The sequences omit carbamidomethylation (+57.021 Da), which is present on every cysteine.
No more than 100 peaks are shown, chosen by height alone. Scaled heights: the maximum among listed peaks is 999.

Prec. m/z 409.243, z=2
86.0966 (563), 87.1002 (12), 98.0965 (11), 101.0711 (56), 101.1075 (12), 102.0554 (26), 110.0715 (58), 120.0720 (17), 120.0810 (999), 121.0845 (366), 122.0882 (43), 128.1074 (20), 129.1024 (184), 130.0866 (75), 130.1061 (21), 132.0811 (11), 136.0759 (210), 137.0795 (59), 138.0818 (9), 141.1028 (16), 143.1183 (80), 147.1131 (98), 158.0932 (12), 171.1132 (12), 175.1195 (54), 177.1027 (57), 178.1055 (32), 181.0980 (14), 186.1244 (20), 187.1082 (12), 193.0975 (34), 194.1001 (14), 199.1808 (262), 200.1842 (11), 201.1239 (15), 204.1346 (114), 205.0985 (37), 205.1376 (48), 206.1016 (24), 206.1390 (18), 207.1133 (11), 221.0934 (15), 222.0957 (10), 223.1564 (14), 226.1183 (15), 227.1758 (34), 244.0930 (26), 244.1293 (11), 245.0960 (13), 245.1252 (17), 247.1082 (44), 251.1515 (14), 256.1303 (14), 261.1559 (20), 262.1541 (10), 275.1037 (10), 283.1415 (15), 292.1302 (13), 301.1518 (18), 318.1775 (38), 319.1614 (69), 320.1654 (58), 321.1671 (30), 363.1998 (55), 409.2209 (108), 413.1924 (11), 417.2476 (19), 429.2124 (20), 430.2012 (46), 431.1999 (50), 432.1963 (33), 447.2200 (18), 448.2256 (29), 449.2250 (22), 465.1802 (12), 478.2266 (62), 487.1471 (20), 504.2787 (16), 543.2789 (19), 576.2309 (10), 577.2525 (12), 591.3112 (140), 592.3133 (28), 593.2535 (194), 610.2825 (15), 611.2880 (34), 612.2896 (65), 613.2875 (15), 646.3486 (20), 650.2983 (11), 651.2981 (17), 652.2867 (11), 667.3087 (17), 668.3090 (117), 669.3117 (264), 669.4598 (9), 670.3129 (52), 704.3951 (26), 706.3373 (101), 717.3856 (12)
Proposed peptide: LISSVGNK (0.99)
Modifications: none; Formula: C35H64N10O12; Monoisotopic mass: 816.4705 Da; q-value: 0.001; Source protein: Proteasome subunit alpha type (A0A8R1WES0); Protein positions: 108-115; Species: Bombyx mori; Precursor neutral mass: 816.471 Da
Labelled peaks: 86.0966 imm L/I; 87.1002 imm L/I M+1; 101.1075 imm K; 129.1024 y1-H2O; 130.0866 y1-NH3; 130.1061 y1-H2O M+1; 147.1131 y1; 199.1808 a2; 200.1842 a2 M+1; 227.1758 b2; 244.1293 y2-NH3; 261.1559 y2; 301.1518 y3-NH3; 318.1775 y3; 417.2476 y4; 504.2787 y5; 591.3112 y6; 592.3133 y6 M+1; 704.3951 y7
Probable co-eluting peptide: FGYQDGK, charge 2, m/z 407.69; its peaks: 204.1346 y2; 205.0985 b2; 319.1614 y3; 447.2200 y4; 610.2825 y5; 667.3087 y6

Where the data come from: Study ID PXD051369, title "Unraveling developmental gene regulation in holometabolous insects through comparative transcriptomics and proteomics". The sample originates from Bombyx mori. Sample conditions: material: whole animal; time: pupa, day 3 post-pupation; stage: pupa. The protease here was trypsin. How were the spectra acquired? On Orbitrap Exploris 480, using HCD.